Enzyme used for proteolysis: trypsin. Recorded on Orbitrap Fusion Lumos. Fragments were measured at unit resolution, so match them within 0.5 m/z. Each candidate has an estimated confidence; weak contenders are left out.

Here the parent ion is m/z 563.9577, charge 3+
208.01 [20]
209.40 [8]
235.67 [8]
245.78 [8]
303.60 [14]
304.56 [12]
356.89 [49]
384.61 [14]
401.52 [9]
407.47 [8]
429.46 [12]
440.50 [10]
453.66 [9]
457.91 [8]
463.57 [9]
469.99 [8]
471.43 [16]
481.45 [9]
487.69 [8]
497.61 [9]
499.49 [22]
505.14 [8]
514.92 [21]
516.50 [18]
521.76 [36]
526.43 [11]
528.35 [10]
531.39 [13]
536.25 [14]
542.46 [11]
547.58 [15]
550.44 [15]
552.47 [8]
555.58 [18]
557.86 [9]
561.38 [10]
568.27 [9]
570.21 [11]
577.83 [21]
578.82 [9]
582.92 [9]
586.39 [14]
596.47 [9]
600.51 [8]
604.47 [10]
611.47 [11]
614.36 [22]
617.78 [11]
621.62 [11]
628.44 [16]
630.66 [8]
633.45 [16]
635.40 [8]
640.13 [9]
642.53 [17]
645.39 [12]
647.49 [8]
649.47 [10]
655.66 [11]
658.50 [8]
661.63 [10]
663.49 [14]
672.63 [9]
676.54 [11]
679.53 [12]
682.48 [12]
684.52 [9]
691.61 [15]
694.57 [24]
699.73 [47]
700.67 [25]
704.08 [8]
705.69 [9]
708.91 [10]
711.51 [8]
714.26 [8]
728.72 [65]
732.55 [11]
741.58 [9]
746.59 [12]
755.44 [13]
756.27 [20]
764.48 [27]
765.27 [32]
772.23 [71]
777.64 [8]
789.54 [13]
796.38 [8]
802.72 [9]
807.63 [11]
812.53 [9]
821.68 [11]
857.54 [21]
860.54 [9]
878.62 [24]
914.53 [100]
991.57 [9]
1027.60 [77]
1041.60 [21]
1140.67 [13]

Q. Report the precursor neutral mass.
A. The expression (m/z − 1.00728) × 3 evaluates to 1688.851 Da.

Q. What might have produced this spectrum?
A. FSGGSNILGYYIDKR
Chance of being right: 99%

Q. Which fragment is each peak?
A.
914.53	y7
1027.60	y8
772.23	y14^2
728.72	y13^2
699.73	y12^2
694.57	y5 or b13^2
857.54	y6
663.49	b7
531.39	y4
1140.67	y9
457.91	y7^2

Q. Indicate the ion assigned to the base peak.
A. m/z 914.53 is y7: the last 7 residues (GYYIDKR), charge 1+.

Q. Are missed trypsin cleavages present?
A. n = 1; after K14.

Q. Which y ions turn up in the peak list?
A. y4, y6, y7, y8, y9, y12, y13 and y14.